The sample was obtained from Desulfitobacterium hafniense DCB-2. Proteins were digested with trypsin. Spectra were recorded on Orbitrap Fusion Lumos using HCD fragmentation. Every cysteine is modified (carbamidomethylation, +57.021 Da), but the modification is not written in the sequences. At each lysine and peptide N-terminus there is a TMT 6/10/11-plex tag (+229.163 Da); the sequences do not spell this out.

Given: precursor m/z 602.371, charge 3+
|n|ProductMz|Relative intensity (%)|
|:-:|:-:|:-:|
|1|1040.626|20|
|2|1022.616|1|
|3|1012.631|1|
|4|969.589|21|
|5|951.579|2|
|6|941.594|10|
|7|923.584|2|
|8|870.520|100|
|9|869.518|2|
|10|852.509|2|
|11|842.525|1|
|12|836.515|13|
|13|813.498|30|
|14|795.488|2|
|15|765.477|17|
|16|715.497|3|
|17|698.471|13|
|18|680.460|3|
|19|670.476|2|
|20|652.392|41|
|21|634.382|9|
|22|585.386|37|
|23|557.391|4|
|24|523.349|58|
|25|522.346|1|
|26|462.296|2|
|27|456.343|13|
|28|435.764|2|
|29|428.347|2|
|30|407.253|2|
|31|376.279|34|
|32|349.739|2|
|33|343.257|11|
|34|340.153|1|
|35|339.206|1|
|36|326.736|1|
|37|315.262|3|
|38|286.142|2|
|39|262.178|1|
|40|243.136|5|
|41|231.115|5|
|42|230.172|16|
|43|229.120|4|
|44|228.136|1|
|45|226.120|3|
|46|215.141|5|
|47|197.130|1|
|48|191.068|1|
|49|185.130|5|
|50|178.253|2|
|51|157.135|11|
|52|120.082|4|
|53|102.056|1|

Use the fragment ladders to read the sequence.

Since the precursor at m/z 602.371 has charge 3+, its neutral mass is 1804.091 Da.

The y ions, taken from the C-terminus, build up from water plus a proton (19.018):
y1 376.279: +357.261 = K(+229.16)
y2 523.349: +147.070 = F
y3 652.392: +129.043 = E
y4 765.477: +113.085 = L/I
y5 836.515: +71.038 = A
From the final y ion to the full peptide (MH+): 968.58 = unidentified residues

b series, N-terminal residue first, counted from a proton (1.007):
b1 343.257: +342.250 = L/I with the terminal +229.16
b2 456.343: +113.086 = L/I
b3 585.386: +129.043 = E
b4 698.471: +113.085 = L/I
b5 813.498: +115.027 = D
b6 870.520: +57.022 = G
b7 969.589: +99.069 = V
b8 1040.626: +71.037 = A

Calculated mass 1804.075 Da; matched peptide LLELDGVALEFK. These steps cannot tell L from I.

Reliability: confident
Ions assigned: [(102.06, "Imm-E"), (120.08, "Imm-F"), (157.14, "int(AL-CO)"), (185.13, "int(AL)"), (215.14, "int(LE-CO)"), (228.14, "int(GVA)"), (229.12, "int(LD)"), (230.17, "whole tag"), (243.14, "int(LE)"), (262.18, "y2²⁺"), (286.14, "int(LDG)"), (315.26, "a1"), (343.26, "b1"), (376.28, "y1"), (428.35, "a2"), (456.34, "b2"), (523.35, "y2"), (557.39, "a3"), (585.39, "b3"), (634.38, "y3-H2O"), (652.39, "y3"), (670.48, "a4"), (680.46, "b4-H2O"), (698.47, "b4"), (765.48, "y4"), (795.49, "b5-H2O"), (813.50, "b5"), (836.52, "y5"), (842.53, "a6"), (852.51, "b6-H2O"), (870.52, "b6"), (941.59, "a7"), (951.58, "b7-H2O"), (969.59, "b7"), (1012.63, "a8"), (1022.62, "b8-H2O"), (1040.63, "b8")]